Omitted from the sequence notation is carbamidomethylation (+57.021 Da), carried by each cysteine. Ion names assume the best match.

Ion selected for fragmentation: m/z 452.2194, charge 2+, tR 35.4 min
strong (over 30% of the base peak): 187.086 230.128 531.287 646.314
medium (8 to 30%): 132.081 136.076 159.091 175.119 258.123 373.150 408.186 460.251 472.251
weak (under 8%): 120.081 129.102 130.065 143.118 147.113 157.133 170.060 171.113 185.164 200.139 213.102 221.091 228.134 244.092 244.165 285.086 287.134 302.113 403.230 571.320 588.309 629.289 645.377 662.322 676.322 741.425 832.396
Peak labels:
mz,ion
175.119,y1
403.230,y3
460.251,y4
531.287,y5
646.314,y6
832.396,y7
258.123,b2
373.150,b3
287.134,y2-NH3
629.289,y6-NH3
408.186,y7-NH3++
230.128,a2
228.134,internal AGV
244.092,internal DAG
302.113,internal WD
159.091,immonium W
Call: AWDAGVER
Certainty: 99%
Modified residues: none; Molecular formula: C39H58N12O13; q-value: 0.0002

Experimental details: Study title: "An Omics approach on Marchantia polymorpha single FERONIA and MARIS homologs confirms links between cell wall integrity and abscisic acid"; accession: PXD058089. Organism: Marchantia polymorpha. The sample: run type: fraction series; material: thallus with rhizoids; pooled conditions: Tak-1, Tak-2, Mpfer-1, Mpmri-1; extract: strong cation exchange fractionation; fraction: SCX fraction 7. Digestion enzyme: trypsin. Mass spectrometer: Q Exactive Plus. Fragmentation method: HCD.